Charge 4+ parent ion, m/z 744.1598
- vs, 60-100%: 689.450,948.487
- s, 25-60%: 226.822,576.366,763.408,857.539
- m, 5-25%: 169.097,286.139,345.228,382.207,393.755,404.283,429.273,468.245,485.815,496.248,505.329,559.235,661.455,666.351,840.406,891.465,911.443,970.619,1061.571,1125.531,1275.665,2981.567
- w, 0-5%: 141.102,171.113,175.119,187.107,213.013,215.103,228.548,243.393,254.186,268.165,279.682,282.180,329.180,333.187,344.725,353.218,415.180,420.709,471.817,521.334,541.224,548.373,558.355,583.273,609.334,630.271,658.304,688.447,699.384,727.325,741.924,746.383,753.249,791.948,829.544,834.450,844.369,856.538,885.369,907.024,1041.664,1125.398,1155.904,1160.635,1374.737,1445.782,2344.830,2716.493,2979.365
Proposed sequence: [TMTpro]-VTALPAIADDSGLAVDVLGGAPGIYSAR (prob. 0.99)
Mods: a TMTpro tag on the N-terminus | Molecular formula: C126[13C]7H218N32[15N]2O42 | Error: -1.4 ppm | Explained intensity: 73% | Bond coverage: 21 of 27 | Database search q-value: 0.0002 | Neutral mass: 2972.610 Da | Residues whose order the peaks leave open: P5-A6, D9-L13, S26-A27
Peak identities: 175.119 -> y1+, 333.187 -> y3+, 496.248 -> y4+, 609.334 -> y5+, 666.351 -> y6+, 763.408 -> y7+, 382.207 -> y7++, 834.450 -> y8+, 891.465 -> y9+, 948.487 -> y10+, 1061.571 -> y11+, 1160.635 -> y12+, 1275.665 -> y13+, 1374.737 -> y14+, 1445.782 -> y15+, 404.283 -> b1+, 505.329 -> b2+, 576.366 -> b3+, 689.450 -> b4+, 857.539 -> b6+, 970.619 -> b7+, 1041.664 -> b8+, 746.383 -> y7-NH3+, 558.355 -> b3-H2O+, 548.373 -> a3+, 661.455 -> a4+, 829.544 -> a6+, 141.102 -> int(PA-CO), 169.097 -> int(PA), 171.113 -> int(GL), 187.107 -> int(VD-CO), 215.103 -> int(VD), 268.165 -> int(PGI), 282.180 -> int(ALP), 286.139 -> int(AVD), 329.180 -> int(SGLA), 353.218 -> int(ALPA), 415.180 -> int(IADD), 468.245 -> int(PAIAD), 583.273 -> int(PAIADD)

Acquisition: The protease used was trypsin. The measurements were made on Orbitrap Fusion Lumos.